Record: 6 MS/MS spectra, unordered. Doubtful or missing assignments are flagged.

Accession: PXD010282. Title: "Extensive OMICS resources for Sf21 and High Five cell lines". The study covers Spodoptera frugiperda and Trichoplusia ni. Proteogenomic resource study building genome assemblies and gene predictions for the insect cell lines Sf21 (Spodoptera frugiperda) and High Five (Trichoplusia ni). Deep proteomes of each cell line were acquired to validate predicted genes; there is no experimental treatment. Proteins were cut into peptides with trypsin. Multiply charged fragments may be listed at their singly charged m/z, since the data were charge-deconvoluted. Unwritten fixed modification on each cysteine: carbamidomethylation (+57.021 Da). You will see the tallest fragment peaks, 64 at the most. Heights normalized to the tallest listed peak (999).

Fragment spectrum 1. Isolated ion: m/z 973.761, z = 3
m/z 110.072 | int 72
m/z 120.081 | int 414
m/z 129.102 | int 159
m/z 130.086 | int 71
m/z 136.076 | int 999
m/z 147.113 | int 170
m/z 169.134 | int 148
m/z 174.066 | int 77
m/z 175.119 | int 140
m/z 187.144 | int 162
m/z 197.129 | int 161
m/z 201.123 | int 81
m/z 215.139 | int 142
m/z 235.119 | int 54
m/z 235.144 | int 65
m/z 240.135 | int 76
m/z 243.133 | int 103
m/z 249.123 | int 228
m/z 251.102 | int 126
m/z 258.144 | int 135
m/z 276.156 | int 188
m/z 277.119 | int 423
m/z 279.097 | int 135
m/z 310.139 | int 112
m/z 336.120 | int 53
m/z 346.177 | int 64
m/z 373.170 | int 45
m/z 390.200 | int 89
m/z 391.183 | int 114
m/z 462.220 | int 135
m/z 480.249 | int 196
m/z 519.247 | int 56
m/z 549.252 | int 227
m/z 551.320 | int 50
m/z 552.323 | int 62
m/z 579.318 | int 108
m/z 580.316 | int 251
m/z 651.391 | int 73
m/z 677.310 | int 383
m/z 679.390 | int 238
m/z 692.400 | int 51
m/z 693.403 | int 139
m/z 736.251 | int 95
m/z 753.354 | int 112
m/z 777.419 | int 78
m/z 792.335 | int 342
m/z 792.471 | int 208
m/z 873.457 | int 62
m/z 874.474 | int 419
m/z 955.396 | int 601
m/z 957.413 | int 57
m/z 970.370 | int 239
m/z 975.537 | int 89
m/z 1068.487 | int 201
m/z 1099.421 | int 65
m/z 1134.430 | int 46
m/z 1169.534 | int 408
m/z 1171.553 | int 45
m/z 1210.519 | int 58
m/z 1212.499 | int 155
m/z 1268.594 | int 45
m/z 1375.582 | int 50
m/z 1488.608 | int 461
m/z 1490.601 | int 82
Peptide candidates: {"FELEPHPECAYDYVTLYDGASADEK": 0.99}
Calculated monoisotopic mass: 2918.2593 Da | Intensity explained: 67% | Residues the ladder does not order: F1-E2, P5-H6, P7-A10, Y11-D12, G19-A20
What each peak is:
immonium Y 136.076
y9 955.396
b12 1488.608
b2 277.119
immonium F 120.081
y11 1169.534
y7 677.310
y8 792.335
a2 249.123
y5 549.252
y10 1068.487
y2 276.156
y1 147.113
internal TL-28 187.144
internal TL-18 197.129
y1-18 129.102
internal TL 215.139
internal YD 279.097
y4 462.220
y2-18 258.144
internal YD-28 251.102
y3 391.183
b6 753.354
internal EL 243.133
b3 390.200
internal VT 201.123
immonium H 110.072
y1-17 130.086
b10 1210.519
b4 519.247
internal PH 235.119
internal YDG 336.120
y12 1268.594
y3-18 373.170

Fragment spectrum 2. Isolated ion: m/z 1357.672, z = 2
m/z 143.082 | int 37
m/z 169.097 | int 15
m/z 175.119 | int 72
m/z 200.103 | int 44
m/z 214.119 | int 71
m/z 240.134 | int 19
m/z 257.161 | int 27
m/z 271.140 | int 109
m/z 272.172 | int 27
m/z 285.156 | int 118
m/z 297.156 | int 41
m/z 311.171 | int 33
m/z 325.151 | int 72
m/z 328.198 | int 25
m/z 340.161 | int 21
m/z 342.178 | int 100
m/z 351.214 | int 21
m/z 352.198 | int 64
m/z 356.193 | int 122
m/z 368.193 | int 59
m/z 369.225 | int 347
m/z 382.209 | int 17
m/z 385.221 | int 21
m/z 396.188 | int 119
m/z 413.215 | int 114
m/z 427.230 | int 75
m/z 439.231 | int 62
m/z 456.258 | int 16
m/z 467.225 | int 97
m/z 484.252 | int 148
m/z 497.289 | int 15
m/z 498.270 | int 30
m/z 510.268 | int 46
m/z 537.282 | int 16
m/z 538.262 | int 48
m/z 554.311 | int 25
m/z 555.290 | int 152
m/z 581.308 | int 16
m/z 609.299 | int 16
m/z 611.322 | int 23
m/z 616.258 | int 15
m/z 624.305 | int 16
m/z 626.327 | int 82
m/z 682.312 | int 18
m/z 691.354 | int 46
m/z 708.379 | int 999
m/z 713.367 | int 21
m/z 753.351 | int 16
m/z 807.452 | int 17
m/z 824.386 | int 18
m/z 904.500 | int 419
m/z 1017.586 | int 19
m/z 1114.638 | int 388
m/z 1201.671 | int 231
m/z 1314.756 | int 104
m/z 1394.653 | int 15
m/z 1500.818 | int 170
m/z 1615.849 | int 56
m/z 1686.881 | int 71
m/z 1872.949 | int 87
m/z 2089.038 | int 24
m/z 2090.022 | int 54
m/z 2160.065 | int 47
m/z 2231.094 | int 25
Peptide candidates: {"AAQAAAAASEGEADGELSPLPVPGGQPPR": 0.99}
Calculated monoisotopic mass: 2713.3307 Da | Intensity explained: 87% | Protein's organism: Spodoptera frugiperda | Residues the ladder does not order: S9-E10, G11-E12, G15-E16
What each peak is:
y7 708.379
y9 904.500
y11 1114.638
y3 369.225
y12 1201.671
y15 1500.818
b7 555.290
b6 484.252
b5-17 396.188
internal AAAA 285.156
b5 413.215
b3 271.140
y13 1314.756
b4 342.178
b6-17 467.225
y19 1872.949
b8 626.327
y1 175.119
b4-17 325.151
internal AAA 214.119
y17 1686.881
y3-17 352.198
y16 1615.849
b7-17 538.262
y22 2160.065
y7-17 691.354
internal AQ 200.103
b2 143.082
internal VPGG 311.171
y2 272.172
y5 554.311
y23 2231.094
y21 2089.038
y6 611.322
y3-18 351.214
a5 385.221
internal PGGQ 340.161
y10 1017.586
b10-18 824.386
y8 807.452
b8-17 609.299
b7-18 537.282
a6 456.258
y4 497.289

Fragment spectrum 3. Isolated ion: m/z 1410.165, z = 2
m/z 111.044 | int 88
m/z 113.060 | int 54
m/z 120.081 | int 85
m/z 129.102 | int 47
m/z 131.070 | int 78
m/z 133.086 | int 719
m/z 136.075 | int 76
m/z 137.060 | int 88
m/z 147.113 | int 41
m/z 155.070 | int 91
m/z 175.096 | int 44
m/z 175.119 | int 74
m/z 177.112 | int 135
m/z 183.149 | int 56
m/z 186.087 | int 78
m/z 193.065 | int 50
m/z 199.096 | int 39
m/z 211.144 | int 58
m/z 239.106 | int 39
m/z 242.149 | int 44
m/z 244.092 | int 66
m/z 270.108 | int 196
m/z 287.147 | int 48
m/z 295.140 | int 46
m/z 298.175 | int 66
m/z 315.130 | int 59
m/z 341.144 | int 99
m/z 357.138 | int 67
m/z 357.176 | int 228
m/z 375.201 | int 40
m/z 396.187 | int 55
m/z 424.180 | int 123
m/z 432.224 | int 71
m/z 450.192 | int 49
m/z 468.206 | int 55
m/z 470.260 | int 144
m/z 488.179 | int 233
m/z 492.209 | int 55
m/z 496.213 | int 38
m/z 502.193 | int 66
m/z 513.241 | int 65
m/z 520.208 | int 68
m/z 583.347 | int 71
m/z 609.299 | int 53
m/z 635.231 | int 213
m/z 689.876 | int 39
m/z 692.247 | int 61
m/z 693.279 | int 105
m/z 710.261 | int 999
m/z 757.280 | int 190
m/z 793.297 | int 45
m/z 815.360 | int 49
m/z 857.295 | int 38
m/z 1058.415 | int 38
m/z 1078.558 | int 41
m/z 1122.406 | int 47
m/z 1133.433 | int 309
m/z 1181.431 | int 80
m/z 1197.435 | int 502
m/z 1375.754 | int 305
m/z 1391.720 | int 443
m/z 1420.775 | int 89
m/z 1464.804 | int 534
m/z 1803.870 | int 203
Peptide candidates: {"LDQILLNGNNIAMLVPGGEM[Oxidation]PGDSYDG": 0.60}
What each peak is:
y7 710.261
y12 1197.435
y12-64 1133.433
internal PGGEM[Oxidation] 488.179
b3 357.176
internal PGDSYD 635.231
internal PGD 270.108
b4 470.260
internal PGGE 341.144
immonium Y 136.075
b5 583.347
internal PGDS 357.138
internal GGE 244.092
y7-18 692.247
y8-64 793.297
b10-17 1078.558
y8 857.295

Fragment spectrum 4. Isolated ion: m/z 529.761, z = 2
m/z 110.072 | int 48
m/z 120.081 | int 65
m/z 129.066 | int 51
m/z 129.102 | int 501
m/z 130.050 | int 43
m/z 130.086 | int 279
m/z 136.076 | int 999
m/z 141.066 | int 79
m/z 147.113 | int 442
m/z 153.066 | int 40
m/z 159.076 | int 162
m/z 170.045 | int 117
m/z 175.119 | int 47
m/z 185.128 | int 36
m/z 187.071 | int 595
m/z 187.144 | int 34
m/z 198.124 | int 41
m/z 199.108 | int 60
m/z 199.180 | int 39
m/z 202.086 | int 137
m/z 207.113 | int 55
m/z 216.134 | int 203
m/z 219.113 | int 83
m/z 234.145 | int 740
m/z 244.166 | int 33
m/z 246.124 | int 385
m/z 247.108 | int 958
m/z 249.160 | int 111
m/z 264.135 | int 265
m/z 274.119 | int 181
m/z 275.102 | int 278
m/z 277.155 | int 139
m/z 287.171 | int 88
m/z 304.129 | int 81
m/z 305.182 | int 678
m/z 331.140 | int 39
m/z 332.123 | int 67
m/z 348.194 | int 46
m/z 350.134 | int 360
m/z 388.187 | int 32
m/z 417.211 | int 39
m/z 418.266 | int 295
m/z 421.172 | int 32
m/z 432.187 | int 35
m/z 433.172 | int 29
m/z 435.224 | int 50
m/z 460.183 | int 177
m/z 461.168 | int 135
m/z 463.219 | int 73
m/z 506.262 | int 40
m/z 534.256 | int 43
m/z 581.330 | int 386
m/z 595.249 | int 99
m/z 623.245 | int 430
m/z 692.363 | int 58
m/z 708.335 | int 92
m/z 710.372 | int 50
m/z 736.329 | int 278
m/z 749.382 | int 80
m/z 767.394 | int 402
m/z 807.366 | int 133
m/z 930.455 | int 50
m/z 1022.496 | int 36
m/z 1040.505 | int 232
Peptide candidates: {"QYGEYLASK": 0.99}
Calculated monoisotopic mass: 1057.5080 Da | Intensity explained: 75% | Protein's organism: Spodoptera frugiperda | Residues the ladder does not order: none
What each peak is:
immonium Y 136.076
y2 234.145
y3 305.182
internal GE 187.071
y1-18 129.102
y1 147.113
b5-18 623.245
y7 767.394
y5 581.330
internal YGE 350.134
y4 418.266
y1-17 130.086
b2-17 275.102
b6-18 736.329
a2 264.135
y2-18 216.134
b2-18 274.119
b4-18 460.183
internal AS 159.076
internal YL 277.155
b4-17 461.168
b7-18 807.366
internal YL-28 249.160
y3-18 287.171
y7-18 749.382
internal AS-18 141.066
internal GEYL 463.219
b3-17 332.123
y6-18 692.363
y6 710.372
y8 930.455
internal YLAS 435.224
internal YLA 348.194
b3-18 331.140
internal LA 185.128

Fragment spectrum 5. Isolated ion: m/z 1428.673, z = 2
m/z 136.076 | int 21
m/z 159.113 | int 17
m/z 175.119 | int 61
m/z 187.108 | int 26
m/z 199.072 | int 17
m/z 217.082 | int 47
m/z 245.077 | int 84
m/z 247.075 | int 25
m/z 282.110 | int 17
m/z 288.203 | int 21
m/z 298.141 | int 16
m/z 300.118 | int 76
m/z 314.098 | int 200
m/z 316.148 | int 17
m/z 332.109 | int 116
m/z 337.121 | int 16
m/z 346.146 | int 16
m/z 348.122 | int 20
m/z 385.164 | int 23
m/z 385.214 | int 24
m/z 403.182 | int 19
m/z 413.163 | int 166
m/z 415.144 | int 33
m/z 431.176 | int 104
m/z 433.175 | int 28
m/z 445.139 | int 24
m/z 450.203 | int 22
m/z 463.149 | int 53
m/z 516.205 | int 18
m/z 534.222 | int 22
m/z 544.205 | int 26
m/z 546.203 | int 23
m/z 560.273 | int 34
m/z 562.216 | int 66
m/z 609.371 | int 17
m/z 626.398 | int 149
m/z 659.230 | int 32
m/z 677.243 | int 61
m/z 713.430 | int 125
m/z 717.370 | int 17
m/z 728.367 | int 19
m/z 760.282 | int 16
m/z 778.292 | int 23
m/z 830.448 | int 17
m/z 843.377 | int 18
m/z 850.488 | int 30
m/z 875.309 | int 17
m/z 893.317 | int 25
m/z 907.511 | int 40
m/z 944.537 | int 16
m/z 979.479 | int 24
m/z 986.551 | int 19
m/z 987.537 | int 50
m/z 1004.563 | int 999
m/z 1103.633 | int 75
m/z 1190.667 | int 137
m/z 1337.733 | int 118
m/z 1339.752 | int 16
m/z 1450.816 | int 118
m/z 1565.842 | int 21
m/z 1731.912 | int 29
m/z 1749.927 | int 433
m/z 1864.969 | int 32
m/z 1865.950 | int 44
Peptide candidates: {"DESVMDTDVDPSDIFSVPGHSPLQLR": 0.99}
Calculated monoisotopic mass: 2855.3284 Da | Intensity explained: 92% | Protein's organism: Spodoptera frugiperda | Residues the ladder does not order: D1-E2, P11-S12, P22-Q24
What each peak is:
y9 1004.563
y16 1749.927
b3-18 314.098
b4-18 413.163
y5 626.398
y11 1190.667
y6 713.430
y12 1337.733
y13 1450.816
b3 332.109
b4 431.176
b2 245.077
internal DPS 300.118
y10 1103.633
b5 562.216
y1 175.119
b6 677.243
internal MDTD 463.149
y9-17 987.537
a2 217.082
y8 907.511
internal PSDIF 560.273
internal DPSD 415.144
b6-18 659.230
y17 1864.969
y7 850.488
y16-18 1731.912
internal SVMD 433.175
internal SV 187.108
b5-18 544.205
b8 893.317
internal MD 247.075
b7 778.292
a5 534.222
y2 288.203
y14 1565.842
internal MDT 348.122
a4 403.182
y9-18 986.551
internal ESV 316.148
b8-18 875.309
internal SV-28 159.113
internal DPS-18 282.110
y5-17 609.371
internal ESV-18 298.141
internal VMD 346.146
b7-18 760.282

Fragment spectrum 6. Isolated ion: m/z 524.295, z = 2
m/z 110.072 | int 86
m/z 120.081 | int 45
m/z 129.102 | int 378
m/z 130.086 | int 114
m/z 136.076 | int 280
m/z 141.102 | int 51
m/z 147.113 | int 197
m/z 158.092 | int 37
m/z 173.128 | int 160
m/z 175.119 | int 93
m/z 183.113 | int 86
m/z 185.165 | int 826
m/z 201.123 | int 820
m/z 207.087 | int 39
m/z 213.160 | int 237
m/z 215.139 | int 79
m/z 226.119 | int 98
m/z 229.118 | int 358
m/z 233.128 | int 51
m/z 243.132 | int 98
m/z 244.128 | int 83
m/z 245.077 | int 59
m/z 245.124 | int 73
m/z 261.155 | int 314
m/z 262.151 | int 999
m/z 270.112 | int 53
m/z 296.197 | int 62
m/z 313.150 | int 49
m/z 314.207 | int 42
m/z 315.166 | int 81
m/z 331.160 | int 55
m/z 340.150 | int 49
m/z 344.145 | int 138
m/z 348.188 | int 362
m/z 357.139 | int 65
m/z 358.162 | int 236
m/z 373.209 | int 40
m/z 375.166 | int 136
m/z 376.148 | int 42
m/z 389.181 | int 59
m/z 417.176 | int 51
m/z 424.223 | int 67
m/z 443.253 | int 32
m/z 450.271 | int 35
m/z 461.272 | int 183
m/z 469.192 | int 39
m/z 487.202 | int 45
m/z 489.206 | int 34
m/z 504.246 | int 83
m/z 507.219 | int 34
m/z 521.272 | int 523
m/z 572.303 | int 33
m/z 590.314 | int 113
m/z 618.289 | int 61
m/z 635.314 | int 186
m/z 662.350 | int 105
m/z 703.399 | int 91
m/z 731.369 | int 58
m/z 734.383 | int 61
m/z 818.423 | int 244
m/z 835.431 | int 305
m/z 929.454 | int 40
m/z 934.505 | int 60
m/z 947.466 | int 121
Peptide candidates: {"IVTVNPYNK": 0.99}
Calculated monoisotopic mass: 1046.5760 Da | Intensity explained: 42% | Residues the ladder does not order: none
What each peak is:
a2 185.165
y4 521.272
y1-18 129.102
y2 261.155
y7 835.431
immonium Y 136.076
b2 213.160
y1 147.113
y5 635.314
internal NPY 375.166
y1-17 130.086
y2-17 244.128
y4-17 504.246
internal TVN 315.166
y3 424.223
b3-18 296.197
y5-17 618.289
y6 734.383
y8 934.505
b3 314.207
internal NPYN 489.206